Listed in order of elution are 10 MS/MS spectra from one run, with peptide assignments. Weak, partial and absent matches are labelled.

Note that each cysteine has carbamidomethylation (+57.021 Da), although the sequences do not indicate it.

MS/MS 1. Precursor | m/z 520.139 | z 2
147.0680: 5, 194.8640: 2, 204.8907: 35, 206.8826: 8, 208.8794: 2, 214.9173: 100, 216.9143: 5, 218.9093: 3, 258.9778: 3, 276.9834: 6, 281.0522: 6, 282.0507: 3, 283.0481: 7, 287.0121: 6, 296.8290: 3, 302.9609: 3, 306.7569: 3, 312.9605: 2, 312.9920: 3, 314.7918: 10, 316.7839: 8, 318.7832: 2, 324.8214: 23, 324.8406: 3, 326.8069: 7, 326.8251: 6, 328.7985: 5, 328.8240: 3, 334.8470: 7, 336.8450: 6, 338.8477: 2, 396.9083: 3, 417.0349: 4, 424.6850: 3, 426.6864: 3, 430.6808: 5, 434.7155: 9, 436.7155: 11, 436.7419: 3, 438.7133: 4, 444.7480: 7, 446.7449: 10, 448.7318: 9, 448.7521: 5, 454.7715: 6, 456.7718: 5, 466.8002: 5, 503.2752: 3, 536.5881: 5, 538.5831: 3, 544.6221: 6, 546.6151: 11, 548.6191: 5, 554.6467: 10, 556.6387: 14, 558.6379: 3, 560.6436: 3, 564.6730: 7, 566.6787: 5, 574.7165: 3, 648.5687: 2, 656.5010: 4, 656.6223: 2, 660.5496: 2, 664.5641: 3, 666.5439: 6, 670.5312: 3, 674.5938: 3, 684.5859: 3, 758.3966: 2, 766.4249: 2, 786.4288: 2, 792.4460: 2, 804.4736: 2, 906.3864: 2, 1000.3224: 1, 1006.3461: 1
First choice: no peptide assigned

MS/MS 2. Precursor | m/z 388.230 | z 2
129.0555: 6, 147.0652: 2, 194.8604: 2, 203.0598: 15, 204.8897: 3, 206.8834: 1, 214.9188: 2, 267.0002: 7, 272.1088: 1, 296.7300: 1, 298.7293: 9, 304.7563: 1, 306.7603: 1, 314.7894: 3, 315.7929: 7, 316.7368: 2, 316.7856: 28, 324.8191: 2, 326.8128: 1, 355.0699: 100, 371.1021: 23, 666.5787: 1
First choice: unidentified

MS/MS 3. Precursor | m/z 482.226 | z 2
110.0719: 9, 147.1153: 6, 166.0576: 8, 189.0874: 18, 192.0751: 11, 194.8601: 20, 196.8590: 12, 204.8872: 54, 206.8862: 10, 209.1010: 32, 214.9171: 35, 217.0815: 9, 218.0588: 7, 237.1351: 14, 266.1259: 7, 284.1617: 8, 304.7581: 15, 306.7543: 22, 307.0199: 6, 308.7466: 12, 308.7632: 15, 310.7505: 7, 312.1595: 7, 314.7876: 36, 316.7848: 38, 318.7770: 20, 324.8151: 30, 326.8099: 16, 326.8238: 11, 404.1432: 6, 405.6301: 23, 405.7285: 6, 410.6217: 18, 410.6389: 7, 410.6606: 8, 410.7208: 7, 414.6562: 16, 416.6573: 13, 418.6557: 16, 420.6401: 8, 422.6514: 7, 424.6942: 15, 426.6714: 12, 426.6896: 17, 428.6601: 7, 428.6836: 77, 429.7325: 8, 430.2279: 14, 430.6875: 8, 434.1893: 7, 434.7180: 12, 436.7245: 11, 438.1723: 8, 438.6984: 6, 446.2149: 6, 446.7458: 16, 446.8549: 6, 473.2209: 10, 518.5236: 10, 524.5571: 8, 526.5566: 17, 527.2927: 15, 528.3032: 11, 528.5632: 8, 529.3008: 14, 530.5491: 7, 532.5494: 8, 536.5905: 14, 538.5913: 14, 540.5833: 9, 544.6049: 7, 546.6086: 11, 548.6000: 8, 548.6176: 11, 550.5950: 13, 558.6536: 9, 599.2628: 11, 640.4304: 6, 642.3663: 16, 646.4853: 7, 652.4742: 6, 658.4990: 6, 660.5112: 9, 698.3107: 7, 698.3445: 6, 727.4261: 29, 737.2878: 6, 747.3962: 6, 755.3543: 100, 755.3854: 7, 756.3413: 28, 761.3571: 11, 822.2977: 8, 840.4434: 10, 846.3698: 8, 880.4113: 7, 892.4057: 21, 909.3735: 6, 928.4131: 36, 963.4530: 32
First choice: AHGVCYTR, less likely, 35%
Peak assignments: 599.2628 = y4, 755.3543 = y6, 892.4057 = y7, 209.1010 = b2, 266.1259 = b3, 473.2209 = prec-H2O 2+, 963.4530 = prec, 110.0719 = immonium H

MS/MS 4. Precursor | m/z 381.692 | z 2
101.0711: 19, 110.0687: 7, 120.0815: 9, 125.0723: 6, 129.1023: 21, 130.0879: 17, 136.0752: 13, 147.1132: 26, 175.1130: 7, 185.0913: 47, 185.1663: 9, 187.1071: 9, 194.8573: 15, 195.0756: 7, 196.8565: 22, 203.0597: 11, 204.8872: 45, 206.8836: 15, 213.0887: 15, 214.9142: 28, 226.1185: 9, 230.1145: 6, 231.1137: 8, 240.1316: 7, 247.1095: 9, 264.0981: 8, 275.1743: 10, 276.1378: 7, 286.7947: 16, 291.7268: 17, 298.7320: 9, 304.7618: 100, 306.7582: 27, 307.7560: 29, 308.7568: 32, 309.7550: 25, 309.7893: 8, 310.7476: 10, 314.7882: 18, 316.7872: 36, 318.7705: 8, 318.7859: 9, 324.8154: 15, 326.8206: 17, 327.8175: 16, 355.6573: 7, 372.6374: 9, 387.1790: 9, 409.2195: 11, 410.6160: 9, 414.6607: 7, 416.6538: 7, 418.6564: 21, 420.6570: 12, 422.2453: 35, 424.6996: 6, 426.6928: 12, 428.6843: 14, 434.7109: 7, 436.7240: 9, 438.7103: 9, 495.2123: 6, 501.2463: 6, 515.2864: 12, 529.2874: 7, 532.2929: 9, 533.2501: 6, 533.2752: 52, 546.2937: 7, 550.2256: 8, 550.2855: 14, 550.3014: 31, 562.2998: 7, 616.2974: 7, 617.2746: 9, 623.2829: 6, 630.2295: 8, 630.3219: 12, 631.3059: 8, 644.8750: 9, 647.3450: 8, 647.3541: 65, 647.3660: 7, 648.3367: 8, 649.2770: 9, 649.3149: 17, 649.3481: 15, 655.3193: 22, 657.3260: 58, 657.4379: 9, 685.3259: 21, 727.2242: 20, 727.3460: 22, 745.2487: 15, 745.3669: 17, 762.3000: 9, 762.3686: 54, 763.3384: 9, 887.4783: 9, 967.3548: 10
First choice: no confident match

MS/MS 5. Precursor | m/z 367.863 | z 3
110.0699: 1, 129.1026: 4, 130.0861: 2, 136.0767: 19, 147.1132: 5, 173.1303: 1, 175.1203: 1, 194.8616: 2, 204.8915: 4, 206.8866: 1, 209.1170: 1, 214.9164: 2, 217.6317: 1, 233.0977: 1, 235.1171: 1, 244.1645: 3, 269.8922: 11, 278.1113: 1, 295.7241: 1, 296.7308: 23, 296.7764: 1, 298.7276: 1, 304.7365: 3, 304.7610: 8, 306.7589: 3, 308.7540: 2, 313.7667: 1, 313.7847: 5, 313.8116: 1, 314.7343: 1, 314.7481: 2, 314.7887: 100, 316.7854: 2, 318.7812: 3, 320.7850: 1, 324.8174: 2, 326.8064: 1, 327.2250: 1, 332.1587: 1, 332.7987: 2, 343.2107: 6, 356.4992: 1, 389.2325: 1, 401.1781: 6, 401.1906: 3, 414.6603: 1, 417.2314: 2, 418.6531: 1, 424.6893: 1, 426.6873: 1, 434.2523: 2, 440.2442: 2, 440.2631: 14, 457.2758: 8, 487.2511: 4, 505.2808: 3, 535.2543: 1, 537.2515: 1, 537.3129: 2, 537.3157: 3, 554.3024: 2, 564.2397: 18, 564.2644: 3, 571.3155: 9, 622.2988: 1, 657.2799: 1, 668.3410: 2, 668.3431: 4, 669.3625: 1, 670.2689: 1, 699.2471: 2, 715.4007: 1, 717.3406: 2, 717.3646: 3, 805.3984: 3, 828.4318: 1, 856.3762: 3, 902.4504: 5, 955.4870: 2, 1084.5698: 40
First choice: KAPHYCVVK, highly likely, 90%
PTMs: only the fixed ones; Monoisotopic mass: 1100.5801 Da; Matched intensity: 15%
Peak assignments: 147.1132 = y1, 173.1303 = y3 2+, 505.2808 = y4, 668.3431 = y5, 805.3984 = y6, 902.4504 = y7, 487.2511 = y8 2+, 434.2523 = b4, 217.6317 = b4 2+, 955.4870 = b8, 129.1026 = y1-H2O, 130.0861 = y1-NH3, 417.2314 = b4-NH3, 209.1170 = b4-NH3 2+, 110.0699 = immonium H, 136.0767 = immonium Y

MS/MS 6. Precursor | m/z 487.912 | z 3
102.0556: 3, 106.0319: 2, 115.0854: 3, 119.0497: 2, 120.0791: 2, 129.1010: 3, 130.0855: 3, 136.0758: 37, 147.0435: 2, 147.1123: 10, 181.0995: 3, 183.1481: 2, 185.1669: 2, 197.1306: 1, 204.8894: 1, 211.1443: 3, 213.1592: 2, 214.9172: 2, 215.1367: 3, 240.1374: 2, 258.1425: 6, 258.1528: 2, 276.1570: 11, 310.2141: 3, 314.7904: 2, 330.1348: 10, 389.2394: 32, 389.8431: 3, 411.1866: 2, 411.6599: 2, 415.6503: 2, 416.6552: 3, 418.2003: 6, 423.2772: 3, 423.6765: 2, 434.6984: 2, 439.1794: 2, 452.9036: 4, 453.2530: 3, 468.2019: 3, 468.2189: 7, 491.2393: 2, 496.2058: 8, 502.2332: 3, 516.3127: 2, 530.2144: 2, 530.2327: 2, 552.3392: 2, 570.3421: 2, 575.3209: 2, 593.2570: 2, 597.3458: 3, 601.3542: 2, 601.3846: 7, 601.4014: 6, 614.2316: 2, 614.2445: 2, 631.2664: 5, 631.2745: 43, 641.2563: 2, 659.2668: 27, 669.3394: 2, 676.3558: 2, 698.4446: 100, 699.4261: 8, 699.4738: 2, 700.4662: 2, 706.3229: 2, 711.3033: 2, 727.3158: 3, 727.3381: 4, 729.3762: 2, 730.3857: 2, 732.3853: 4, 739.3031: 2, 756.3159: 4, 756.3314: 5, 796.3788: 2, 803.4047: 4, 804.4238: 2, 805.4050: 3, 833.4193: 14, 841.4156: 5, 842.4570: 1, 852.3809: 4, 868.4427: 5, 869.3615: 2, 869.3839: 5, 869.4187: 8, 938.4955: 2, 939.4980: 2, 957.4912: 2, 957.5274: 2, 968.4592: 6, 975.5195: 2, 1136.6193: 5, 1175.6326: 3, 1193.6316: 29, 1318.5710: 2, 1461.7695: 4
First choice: none found

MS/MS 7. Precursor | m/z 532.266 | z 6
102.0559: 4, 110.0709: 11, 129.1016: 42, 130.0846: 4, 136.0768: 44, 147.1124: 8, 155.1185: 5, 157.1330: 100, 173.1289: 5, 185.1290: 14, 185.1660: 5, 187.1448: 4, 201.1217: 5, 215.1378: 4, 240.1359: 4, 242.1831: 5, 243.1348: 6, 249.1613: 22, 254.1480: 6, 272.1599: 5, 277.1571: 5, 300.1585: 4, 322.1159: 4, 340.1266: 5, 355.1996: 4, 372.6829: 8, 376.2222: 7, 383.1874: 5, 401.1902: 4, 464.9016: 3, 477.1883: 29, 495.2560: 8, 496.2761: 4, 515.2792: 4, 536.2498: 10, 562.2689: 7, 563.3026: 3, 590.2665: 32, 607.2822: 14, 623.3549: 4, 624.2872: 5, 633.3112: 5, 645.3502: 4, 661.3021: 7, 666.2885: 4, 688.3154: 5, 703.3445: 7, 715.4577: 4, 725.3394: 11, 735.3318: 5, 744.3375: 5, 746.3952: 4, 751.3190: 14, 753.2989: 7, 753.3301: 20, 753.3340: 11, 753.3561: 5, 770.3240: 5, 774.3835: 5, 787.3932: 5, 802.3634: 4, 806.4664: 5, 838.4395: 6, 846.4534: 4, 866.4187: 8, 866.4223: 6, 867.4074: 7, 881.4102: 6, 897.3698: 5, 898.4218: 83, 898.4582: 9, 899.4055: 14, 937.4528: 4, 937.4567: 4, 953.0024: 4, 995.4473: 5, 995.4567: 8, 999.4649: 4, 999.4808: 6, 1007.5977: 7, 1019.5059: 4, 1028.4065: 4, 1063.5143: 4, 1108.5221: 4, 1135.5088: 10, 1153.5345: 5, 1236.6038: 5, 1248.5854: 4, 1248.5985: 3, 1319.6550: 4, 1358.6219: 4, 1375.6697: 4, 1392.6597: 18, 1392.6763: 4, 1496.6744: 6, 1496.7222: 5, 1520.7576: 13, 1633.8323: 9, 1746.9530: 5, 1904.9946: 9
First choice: no reliable match

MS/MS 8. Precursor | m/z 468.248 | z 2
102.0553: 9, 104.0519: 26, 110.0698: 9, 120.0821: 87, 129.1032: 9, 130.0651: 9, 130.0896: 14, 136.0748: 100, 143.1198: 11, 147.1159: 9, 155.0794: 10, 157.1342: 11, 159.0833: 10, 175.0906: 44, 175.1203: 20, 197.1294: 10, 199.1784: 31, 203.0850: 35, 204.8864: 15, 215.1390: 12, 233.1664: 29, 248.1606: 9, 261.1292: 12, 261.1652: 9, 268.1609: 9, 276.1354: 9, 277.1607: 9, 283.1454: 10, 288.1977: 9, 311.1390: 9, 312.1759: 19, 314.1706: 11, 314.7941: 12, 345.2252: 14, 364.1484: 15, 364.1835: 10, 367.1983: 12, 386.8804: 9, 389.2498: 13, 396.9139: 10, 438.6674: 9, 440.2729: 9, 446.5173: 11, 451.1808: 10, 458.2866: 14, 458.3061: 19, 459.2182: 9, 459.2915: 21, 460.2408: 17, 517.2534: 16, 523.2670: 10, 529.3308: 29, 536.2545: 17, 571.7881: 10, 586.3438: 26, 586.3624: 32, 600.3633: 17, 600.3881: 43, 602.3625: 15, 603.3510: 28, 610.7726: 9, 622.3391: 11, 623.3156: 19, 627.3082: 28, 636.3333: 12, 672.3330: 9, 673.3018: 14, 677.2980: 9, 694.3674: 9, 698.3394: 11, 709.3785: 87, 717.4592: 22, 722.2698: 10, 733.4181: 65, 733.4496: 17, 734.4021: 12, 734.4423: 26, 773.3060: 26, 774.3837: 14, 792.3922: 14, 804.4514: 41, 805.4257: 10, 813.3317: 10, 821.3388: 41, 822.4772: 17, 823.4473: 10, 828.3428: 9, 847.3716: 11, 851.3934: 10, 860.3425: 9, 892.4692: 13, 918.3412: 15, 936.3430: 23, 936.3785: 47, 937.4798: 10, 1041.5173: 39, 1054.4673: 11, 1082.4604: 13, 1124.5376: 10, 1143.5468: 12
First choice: MAFGAPLTK, highly likely, 85%
PTMs: none; Monoisotopic mass: 934.4946 Da; Matched intensity: 22%
Peak assignments: 248.1606 = y2, 458.3061 = y4, 529.3308 = y5, 586.3624 = y6, 733.4181 = y7, 804.4514 = y8, 203.0850 = b2, 129.1032 = y1-H2O, 175.0906 = a2, 276.1354 = AFG internal, 104.0519 = immonium M, 120.0821 = immonium F

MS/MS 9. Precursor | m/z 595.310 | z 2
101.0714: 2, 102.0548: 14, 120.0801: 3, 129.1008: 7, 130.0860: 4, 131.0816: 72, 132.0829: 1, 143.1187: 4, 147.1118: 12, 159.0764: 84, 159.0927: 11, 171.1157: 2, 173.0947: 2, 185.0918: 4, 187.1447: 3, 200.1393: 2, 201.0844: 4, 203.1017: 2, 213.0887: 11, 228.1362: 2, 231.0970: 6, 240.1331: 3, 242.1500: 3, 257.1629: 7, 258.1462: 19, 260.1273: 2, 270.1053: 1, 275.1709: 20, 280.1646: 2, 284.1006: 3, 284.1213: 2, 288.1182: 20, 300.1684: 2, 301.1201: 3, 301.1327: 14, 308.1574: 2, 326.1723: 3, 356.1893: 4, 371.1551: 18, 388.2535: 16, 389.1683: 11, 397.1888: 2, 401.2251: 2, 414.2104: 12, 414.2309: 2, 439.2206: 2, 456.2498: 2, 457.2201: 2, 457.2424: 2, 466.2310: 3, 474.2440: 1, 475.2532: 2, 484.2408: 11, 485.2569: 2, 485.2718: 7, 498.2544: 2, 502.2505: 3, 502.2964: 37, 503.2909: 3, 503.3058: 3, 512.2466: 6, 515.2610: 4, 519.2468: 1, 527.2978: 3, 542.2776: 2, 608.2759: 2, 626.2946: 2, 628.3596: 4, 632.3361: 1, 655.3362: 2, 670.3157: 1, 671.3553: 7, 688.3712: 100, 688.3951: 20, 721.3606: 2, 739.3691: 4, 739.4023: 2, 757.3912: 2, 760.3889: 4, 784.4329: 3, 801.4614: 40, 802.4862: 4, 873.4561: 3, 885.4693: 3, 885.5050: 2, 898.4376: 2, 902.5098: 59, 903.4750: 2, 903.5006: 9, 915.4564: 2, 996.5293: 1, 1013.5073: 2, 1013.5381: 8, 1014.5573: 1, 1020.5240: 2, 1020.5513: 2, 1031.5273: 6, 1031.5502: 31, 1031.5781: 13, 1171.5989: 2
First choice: SAETLWNIQK, almost certain, 99%
PTMs: none; Monoisotopic mass: 1188.6139 Da; Matched intensity: 78%
Peak assignments: 147.1118 = y1, 275.1709 = y2, 388.2535 = y3, 502.2964 = y4, 688.3712 = y5, 801.4614 = y6, 902.5098 = y7, 1031.5502 = y8, 159.0764 = b2, 288.1182 = b3, 389.1683 = b4, 502.2505 = b5, 915.4564 = b8, 129.1008 = y1-H2O, 130.0860 = y1-NH3, 257.1629 = y2-H2O, 258.1462 = y2-NH3, 485.2718 = y4-NH3, 671.3553 = y5-NH3, 784.4329 = y6-NH3, 1013.5381 = y8-H2O, 270.1053 = b3-H2O, 371.1551 = b4-H2O, 484.2408 = b5-H2O, 670.3157 = b6-H2O, 898.4376 = b8-NH3, 131.0816 = a2, 260.1273 = a3, 200.1393 = NI-CO internal, 203.1017 = ET-CO internal, 213.0887 = ET-H2O internal, 228.1362 = NI internal, 231.0970 = ET internal, 242.1500 = IQ internal, 300.1684 = LW internal, 356.1893 = NIQ internal, 414.2104 = LWN internal, 515.2610 = TLWN internal, 527.2978 = LWNI internal, 101.0714 = immonium Q, 102.0548 = immonium E, 159.0927 = immonium W

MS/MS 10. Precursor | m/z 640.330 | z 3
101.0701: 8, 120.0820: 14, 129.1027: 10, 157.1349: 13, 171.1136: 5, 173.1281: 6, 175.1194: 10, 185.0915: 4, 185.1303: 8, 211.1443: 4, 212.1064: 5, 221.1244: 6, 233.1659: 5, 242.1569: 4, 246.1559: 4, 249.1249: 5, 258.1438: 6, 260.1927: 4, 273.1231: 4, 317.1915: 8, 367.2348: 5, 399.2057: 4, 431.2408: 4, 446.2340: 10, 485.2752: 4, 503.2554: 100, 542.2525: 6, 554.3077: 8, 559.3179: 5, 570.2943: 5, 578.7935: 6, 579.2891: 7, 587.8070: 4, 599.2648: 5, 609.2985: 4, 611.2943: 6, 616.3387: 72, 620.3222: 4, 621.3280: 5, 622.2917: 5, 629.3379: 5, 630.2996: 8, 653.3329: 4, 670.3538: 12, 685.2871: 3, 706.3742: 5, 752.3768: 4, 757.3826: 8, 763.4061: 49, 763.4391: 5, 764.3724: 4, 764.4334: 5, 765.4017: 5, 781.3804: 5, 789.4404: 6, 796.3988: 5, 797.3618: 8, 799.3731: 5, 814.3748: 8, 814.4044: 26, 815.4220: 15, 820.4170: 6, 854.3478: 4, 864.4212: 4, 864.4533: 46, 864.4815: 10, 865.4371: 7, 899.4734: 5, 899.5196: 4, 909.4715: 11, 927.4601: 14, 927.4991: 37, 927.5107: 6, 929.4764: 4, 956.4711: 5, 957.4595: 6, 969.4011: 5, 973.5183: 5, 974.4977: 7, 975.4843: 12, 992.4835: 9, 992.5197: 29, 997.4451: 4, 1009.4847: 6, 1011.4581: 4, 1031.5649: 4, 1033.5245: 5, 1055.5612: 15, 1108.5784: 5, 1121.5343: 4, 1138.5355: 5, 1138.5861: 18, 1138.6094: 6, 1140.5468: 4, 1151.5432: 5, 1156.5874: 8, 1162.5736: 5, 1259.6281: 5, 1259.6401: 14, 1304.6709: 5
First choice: KPATSGQSGLQTFIGEAAR, almost certain, 99%
PTMs: none; Monoisotopic mass: 1917.9908 Da; Matched intensity: 59%
Peak assignments: 175.1194 = y1, 246.1559 = y2, 317.1915 = y3, 446.2340 = y4, 503.2554 = y5, 616.3387 = y6, 763.4061 = y7, 864.4533 = y8, 992.5197 = y9, 485.2752 = b5, 670.3538 = b7, 757.3826 = b8, 814.4044 = b9, 927.4991 = b10, 1055.5612 = b11, 1156.5874 = b12, 578.7935 = b12 2+, 974.4977 = y9-H2O, 975.4843 = y9-NH3, 752.3768 = y15-H2O 2+, 653.3329 = b7-NH3, 796.3988 = b9-H2O, 909.4715 = b10-H2O, 1138.5861 = b12-H2O, 570.2943 = b12-NH3 2+, 864.4212 = b18-NH3 2+, 171.1136 = GL internal, 249.1249 = TF internal, 258.1438 = SGL internal, 542.2525 = PATSGQ internal, 101.0701 = immonium Q, 120.0820 = immonium F

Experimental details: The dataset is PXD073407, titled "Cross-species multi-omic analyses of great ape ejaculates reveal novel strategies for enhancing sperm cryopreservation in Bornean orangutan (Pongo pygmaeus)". The study's record names Pan troglodytes and Pongo pygmaeus. Sample details: material: sperm cells. The peptides come from proteins digested with trypsin. The experiment used Orbitrap Fusion as its mass spectrometer.